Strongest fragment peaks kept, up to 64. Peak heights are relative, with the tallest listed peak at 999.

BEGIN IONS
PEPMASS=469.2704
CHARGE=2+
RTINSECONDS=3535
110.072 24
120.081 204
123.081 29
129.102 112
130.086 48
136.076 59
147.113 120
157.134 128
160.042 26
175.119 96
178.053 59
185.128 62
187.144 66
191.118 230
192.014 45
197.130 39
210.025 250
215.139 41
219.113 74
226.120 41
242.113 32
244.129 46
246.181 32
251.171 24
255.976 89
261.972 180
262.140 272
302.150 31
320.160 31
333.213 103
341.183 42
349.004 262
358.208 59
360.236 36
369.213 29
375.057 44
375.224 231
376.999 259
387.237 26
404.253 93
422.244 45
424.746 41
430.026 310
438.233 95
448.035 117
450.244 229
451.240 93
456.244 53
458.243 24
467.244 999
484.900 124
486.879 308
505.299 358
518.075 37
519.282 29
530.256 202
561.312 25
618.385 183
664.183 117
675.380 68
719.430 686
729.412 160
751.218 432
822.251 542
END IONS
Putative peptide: AFTITASVK - 0.99
PTMs: none
Molecular formula: C43H72N10O13
Theoretical neutral mass: 936.5280 Da
Precursor mass error: -1.9 ppm
Bonds covered: 7 of 8
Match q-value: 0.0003
Source protein: Mitochondrial proton/calcium exchanger protein (CHLRE_15g639150v5, A0A2K3CWS2)
Precursor neutral mass: 936.526 Da
Order taken from the database: A1-F2
Fragment assignments: [(120.081, "imm. F"), (129.102, "y1-H2O"), (130.086, "y1-NH3"), (147.113, "y1"), (191.118, "a2"), (219.113, "b2"), (246.181, "y2"), (302.150, "b3-H2O"), (320.160, "b3"), (333.213, "y3"), (404.253, "y4"), (424.746, "y8-H2O^2"), (505.299, "y5"), (618.385, "y6"), (719.430, "y7")]

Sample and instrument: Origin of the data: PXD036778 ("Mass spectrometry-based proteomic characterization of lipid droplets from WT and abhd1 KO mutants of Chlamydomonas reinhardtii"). Species of origin: Chlamydomonas reinhardtii. Recorded for this sample: material: isolated lipid droplets; treatment: nitrogen starvation; genotype: abhd1-1 knockout. The protease used was trypsin. Spectra from Q Exactive HF.